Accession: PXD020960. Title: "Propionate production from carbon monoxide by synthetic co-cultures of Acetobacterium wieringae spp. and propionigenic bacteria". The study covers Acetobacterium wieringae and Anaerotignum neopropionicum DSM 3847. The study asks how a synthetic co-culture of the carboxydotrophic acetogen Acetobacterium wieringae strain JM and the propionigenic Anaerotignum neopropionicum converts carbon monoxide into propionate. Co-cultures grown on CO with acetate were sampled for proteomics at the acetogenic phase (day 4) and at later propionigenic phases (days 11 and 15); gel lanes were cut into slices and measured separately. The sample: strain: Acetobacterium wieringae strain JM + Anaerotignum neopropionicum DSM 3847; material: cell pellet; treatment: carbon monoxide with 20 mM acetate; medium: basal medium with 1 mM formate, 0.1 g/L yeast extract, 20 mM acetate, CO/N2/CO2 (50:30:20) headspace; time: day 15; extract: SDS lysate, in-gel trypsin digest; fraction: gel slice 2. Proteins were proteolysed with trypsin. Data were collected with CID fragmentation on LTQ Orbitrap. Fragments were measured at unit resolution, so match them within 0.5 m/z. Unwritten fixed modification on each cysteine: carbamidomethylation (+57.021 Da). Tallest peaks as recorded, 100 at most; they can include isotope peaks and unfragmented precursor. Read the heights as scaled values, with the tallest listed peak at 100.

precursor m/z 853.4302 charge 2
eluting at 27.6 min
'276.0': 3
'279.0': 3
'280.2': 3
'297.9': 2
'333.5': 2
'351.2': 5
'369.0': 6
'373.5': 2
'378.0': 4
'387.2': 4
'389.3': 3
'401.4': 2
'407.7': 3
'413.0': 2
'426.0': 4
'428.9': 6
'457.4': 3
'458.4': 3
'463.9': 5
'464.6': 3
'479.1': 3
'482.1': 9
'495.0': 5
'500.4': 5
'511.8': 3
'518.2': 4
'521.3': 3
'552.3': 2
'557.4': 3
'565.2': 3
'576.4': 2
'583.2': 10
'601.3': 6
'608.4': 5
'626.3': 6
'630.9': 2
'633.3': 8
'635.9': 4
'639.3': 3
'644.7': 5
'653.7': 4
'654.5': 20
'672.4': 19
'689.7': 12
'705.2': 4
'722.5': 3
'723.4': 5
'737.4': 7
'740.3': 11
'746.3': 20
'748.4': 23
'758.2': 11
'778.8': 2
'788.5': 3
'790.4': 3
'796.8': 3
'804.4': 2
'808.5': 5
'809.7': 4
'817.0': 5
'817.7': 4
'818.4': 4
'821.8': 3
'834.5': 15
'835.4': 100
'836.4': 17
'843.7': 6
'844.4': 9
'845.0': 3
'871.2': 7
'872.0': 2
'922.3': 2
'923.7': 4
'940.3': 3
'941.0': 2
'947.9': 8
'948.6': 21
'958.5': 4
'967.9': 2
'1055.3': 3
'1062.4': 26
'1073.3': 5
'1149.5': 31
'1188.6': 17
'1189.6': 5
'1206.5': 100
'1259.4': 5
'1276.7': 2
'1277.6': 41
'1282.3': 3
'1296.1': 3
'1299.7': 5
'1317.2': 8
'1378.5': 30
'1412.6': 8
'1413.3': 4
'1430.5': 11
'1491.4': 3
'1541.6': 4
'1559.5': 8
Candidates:
#1 ITITAGSNLSDDEIEK - confident
Modifications: none
Calculated mass: 1704.8418 Da
Share of listed intensity explained: 63%
Bond coverage: 13 of 15
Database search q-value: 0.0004
Protein: Chaperone protein DnaK (dnaK, A0A136WDK1)
Position in protein: 472-487
Organism: Anaerotignum neopropionicum
Identified fragments:
276.0  y2
389.3  y3
482.1  b5-H2O
518.2  y4
557.4  b6
626.3  b7-H2O
633.3  y5
689.7  y13++
740.3  b8-H2O
746.3  y14++
748.4  y6
758.2  b8
818.4  y7-NH3
835.4  y7
836.4  y7 isotope
844.4  prec-H2O++
948.6  y8
958.5  b10
1062.4  y9
1149.5  y10
1188.6  b12
1206.5  y11
1259.4  y12-H2O
1277.6  y12
1299.7  b13-H2O
1378.5  y13
1412.6  b14-H2O
1430.5  b14
1541.6  b15-H2O